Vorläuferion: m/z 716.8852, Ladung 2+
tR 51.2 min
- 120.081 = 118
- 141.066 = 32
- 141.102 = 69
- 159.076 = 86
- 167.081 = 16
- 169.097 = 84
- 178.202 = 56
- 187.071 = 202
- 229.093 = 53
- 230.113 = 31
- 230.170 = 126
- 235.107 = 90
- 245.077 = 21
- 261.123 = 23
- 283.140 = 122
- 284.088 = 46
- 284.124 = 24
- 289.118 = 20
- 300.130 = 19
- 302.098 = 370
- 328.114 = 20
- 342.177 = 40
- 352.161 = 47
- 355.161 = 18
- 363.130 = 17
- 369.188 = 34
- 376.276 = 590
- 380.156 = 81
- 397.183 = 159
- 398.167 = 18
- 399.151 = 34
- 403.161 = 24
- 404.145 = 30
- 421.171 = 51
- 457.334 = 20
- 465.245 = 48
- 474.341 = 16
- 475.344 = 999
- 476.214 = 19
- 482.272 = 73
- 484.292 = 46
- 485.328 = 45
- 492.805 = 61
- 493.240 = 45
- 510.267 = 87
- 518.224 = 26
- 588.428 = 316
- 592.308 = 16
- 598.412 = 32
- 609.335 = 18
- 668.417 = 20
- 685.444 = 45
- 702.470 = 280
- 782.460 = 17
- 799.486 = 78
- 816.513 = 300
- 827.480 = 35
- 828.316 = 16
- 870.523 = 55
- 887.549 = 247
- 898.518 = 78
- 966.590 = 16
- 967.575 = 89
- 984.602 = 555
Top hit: GEDFPANNIVK[+229.1629] (very strong)
PTMs: a TMT 6/10/11-plex tag on K11; Chemical formula: C61[13C]4H102N15[15N]O20; Monoisotopic mass: 1431.7561 Da; Precursor error: -0.2 ppm; Matched intensity: 82%; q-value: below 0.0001; Source protein: Translocon-associated protein subunit alpha (Ssr1, Q9CY50); Protein's organism: Mus musculus
Peak labels: y1 376.276; y2 475.344; y3 588.428; y4 702.470; y5 816.513; y6 887.549; y7 984.602; y7(2+) 492.805; b2 187.071; b3 302.098; y2-18 457.334; y4-17 685.444; y5-17 799.486; y6-17 870.523; y7-17 967.575; y7-17(2+) 484.292; b3-18 284.088; b8-17 828.316; a2 159.076; int. PA-28 141.102; int. PA 169.097; int. NN 229.093; int. ED 245.077; int. PAN 283.140; int. ANN 300.130; int. NNI 342.177; int. PANN 397.183; int. PANNI 510.267; int. PANNIV 609.335; immonium F 120.081; tag ion 230.170

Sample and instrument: In terms of species, the sample is from Mus musculus. Proteolysis: trypsin. The mass spectrometer used was Orbitrap Fusion Lumos, with HCD as the fragmentation method.